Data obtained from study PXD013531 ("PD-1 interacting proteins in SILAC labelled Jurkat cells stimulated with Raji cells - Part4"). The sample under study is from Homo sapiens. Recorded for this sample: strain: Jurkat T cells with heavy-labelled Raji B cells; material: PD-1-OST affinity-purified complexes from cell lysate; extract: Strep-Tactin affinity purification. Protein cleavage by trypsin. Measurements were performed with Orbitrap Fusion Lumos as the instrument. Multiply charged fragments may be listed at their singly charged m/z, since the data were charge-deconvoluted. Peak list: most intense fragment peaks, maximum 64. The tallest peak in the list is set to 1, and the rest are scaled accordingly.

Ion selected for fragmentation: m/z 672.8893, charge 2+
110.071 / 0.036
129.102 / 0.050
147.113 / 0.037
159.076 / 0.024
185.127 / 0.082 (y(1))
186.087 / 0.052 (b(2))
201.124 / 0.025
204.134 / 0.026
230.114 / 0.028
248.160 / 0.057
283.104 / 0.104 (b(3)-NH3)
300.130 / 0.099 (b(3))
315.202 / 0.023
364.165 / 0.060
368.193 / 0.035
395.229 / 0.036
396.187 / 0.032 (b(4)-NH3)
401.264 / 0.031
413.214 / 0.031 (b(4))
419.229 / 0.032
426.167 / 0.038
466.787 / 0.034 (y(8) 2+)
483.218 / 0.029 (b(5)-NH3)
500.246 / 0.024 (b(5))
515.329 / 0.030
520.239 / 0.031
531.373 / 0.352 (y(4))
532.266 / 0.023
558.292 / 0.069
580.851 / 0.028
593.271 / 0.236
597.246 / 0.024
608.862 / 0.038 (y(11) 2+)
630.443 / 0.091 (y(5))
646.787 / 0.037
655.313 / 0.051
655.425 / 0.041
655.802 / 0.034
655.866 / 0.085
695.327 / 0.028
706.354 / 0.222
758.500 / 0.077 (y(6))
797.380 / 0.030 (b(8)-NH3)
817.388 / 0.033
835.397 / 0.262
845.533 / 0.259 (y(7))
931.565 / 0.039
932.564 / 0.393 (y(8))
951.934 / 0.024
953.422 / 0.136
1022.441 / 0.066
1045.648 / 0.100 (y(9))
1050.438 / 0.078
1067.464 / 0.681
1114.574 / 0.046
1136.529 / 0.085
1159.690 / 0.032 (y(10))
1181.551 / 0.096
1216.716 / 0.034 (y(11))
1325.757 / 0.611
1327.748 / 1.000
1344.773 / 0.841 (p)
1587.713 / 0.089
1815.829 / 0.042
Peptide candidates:
  QGNLSSQVPLK[+8.0142]R[+10.0083] (99%)
PTMs: a heavy SILAC label on K11 and a heavy SILAC label on R12 | Calculated mass: 1343.7640 Da | Mass error: +0.0 ppm | Share of listed intensity explained: 36% | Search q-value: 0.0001